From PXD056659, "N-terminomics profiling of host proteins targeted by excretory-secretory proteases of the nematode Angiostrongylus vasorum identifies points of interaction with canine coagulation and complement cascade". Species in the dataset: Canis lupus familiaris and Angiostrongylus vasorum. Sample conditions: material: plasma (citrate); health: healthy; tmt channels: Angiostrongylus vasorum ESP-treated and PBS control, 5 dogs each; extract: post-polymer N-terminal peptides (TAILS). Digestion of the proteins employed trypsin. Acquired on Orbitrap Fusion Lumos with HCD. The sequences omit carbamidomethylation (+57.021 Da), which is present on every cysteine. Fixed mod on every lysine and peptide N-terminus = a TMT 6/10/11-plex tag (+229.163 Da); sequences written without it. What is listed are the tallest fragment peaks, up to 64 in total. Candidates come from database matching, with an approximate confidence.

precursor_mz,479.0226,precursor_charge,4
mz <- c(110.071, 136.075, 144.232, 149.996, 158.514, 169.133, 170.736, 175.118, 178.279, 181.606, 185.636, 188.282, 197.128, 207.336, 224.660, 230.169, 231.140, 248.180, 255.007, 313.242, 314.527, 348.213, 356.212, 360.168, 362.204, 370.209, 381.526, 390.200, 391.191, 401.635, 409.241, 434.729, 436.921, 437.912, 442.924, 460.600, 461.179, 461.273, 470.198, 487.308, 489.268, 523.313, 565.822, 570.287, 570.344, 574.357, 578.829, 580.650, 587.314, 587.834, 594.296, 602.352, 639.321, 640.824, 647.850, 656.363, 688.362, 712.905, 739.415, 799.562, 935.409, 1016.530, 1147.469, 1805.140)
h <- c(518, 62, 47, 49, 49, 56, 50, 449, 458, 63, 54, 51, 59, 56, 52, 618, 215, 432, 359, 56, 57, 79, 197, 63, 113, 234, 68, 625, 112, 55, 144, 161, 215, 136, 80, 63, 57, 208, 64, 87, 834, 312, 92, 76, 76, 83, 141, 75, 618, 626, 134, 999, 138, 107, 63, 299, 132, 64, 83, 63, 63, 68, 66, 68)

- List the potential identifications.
  CVLHEKTPVSER (firm)

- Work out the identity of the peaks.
  602.352 = b3, 489.268 = b2, 587.834 = y8++, 390.200 = b1, 230.169 = tag ion, 587.314 = y5, 110.071 = H immonium, 175.118 = y1, 523.313 = y7++, 656.363 = y9++, 370.209 = b4++, 461.273 = a2, 434.729 = b5++, 409.241 = b6+++, 578.829 = y8-H2O++, 437.912 = y9+++, 688.362 = y6, 362.204 = a1, 391.191 = y3, 487.308 = internal EK, 739.415 = b4, 574.357 = a3, 442.924 = b7+++, 570.287 = y5-NH3, 712.905 = y10++, 647.850 = y9-NH3++, 197.128 = internal PV, 169.133 = internal PV-CO